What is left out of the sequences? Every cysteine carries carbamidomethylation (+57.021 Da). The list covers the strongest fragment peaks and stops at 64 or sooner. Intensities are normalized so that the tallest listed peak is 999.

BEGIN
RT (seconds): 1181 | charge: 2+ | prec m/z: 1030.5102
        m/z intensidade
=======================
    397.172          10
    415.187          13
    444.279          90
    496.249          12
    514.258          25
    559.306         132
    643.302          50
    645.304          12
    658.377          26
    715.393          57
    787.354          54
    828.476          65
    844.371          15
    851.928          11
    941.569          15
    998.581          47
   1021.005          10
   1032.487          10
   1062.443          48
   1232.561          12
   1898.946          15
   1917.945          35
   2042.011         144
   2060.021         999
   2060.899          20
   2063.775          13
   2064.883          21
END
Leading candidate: AASQGVEGSGW(+31.99)GILGVDPISK
Conf.: 90%
PTMs: dioxidation on W11 | Calculated mass: 2059.0222 Da | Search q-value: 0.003 | Source protein: Superoxide dismutase (Amuc_1592, B2ULM5) | Species: Akkermansia muciniphila | Observed mass: 2059.006 Da
Assignments:
mz,ion
415.19,b5
444.28,y4
496.25,b6-H2O
514.26,b6
559.31,y5
643.30,b7
658.38,y6
715.39,y7
787.35,b9
828.48,y8
844.37,b10
851.93,y17^2
941.57,y9
998.58,y10
1062.44,b11
1232.56,b13
1917.95,y19
2060.02,precursor

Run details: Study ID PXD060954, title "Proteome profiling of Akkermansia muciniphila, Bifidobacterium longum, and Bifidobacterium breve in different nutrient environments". Sample: Akkermansia muciniphila ATCC BAA-835. Sample conditions: strain: ATCC BAA-835; treatment: monoculture; medium: BHI base medium; material: cell pellet; time: 24 h. The digestion used trypsin. Analysis was carried out on timsTOF Pro.